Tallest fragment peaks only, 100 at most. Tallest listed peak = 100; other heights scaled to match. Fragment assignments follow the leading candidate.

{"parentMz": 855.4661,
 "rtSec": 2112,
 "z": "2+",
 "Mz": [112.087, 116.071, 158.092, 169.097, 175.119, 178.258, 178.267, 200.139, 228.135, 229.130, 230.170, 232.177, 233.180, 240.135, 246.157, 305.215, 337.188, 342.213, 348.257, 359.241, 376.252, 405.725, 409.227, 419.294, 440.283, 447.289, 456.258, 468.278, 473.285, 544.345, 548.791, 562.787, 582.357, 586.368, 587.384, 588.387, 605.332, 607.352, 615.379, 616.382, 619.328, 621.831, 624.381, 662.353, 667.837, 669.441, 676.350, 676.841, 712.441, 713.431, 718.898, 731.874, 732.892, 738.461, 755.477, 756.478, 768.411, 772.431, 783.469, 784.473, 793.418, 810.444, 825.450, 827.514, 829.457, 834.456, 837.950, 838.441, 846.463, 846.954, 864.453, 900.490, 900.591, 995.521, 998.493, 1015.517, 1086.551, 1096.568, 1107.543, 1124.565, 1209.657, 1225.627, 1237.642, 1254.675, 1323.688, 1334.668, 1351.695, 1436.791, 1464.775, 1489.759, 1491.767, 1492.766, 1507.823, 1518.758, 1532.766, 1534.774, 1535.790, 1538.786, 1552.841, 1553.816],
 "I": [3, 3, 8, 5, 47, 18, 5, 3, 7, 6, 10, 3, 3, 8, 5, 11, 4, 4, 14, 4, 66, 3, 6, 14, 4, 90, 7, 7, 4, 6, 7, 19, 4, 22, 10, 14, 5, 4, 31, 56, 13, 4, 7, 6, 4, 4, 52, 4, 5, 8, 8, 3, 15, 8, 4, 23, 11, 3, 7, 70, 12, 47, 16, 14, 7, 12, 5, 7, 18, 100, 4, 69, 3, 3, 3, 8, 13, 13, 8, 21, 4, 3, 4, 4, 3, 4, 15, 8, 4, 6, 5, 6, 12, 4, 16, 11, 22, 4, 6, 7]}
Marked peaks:
  846.954 parent-NH3^2+
  900.490 y9
  676.350 b10^2+
  175.119 y1
  810.444 b4
  586.368 y5
  1124.565 b8
  562.787 b8^2+
  846.463 parent-H2O^2+
  732.892 b11^2+
  1351.695 b10
  619.328 b9^2+
  1086.551 y11
  1096.568 a8
  793.418 b4-NH3
  768.411 b12^2+
  305.215 intact tag
  1015.517 y10
  1436.791 a11
  158.092 y1-NH3
  1107.543 b8-NH3
  624.381 b2
  829.457 y8
  468.278 b1
  456.258 y4-NH3
  228.135 int(LN)
  229.130 y2-NH3
  246.157 y2
  359.241 y3
  440.283 a1
  667.837 b10-NH3^2+
  607.352 b2-NH3
  621.831 y12^2+
  1464.775 b11
  342.213 y3-NH3
  864.453 b5-NH3
  1334.668 b10-NH3
  473.285 y4
  1237.642 b9
  1209.657 a9
  1225.627 y12-NH3
  112.087 imm R-NH3
  995.521 b7
  200.139 int(LN-CO)
  998.493 y10-NH3
  772.431 y7
Peptide call: (+304.21)-YRADAGGELNLAR (99%)
Elemental formula: C67[13C]7H121N21[15N]2O23
Intensity explained: 48%
Backbone bonds with an ion: 12 of 12
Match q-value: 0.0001
From protein: Acyl-coenzyme A thioesterase 2, mitochondrial (Acot2, Q9QYR9)
Protein positions: 93-105
Stretches of unproven order: none

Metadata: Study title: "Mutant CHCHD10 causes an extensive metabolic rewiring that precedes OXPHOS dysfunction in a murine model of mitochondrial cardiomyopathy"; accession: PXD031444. Sample organism: Mus musculus. Conditions of this sample: material: heart. The digest was prepared with trypsin. Acquisition: HCD on Orbitrap Fusion Lumos.